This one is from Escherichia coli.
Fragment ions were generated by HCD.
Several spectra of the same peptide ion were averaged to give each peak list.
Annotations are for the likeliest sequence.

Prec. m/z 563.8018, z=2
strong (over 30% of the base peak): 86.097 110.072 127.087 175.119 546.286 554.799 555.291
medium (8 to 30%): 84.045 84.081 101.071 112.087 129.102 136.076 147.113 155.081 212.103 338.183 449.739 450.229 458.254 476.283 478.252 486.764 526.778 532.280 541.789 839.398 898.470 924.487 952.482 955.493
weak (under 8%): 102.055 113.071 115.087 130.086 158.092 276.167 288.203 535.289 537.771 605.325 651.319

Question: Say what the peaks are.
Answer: {"y1 +R": 175.119, "y2 +I": 288.203, "y4 +ST": 476.283, "y5 +E": 605.325, "y8 2+ +PGR": 458.254, "y9 2+ +G": 486.764, "y10 2+ +P": 535.289, "b2 +GP": 155.081, "b3 +G": 212.103, "b7": 651.319, "b9 +ST": 839.398, "b10 +I": 952.482, "y1-NH3": 158.092, "y8-NH3": 898.470, "y8-NH3 2+": 449.739, "y9-NH3": 955.493, "y9-NH3 2+": 478.252, "y10-NH3 2+": 526.778, "a2": 127.087, "a10": 924.487, "precursor-H2O 2+": 554.799, "precursor-NH3 2+": 555.291, "Imm-E-H2O": 84.045, "Imm-L/I": 86.097, "Imm-E": 102.055, "Imm-R-NH3": 112.087}

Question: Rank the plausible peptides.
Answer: GPGPGRESTIR
Match probability: 99%

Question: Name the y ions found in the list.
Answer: y1, y2, y4, y5, y8, y9 and y10.

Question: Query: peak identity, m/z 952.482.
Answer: Ion b10 is the peak at m/z 952.482: the first 10 residues (GPGPGRESTI), charge 1+.